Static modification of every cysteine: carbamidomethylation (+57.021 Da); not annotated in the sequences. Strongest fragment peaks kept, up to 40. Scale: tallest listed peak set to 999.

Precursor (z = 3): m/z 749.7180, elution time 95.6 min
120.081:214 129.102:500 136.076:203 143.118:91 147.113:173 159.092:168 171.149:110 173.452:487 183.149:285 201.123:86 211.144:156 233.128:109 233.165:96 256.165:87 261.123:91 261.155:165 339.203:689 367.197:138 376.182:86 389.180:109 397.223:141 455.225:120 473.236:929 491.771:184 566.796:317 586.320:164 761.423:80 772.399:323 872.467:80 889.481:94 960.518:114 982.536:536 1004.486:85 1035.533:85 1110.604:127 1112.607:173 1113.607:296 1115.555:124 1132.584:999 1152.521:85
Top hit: LFTFDDEVGAGLPIWLPN[+0.9840]GGK
Conf.: 0.90
Modifications: deamidation on N18 | Formula: C106H155N23O31 | Monoisotopic mass: 2246.1259 Da | Mass error: +2.8 ppm | Matched intensity: 47% | Bonds covered: 7 of 20 | Species: Sulfurospirillum multivorans | Neutral mass: 2246.132 Da
Annotated peaks: y5 (473.236), int AGLP (339.203), y9 (982.536), y1-H2O (129.102), y7 (772.399), immonium F (120.081), y9++ (491.771), y1 (147.113), immonium W (159.092), y6 (586.320), int PIW (397.223), a2 (233.165), y4 (376.182), b11 (1152.521)

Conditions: Species in the dataset: Sulfurospirillum multivorans and Sulfurospirillum cavolei NBRC 109482. Digestion was done with trypsin. Mass spectrometer: Orbitrap Fusion. Fragmentation method: HCD.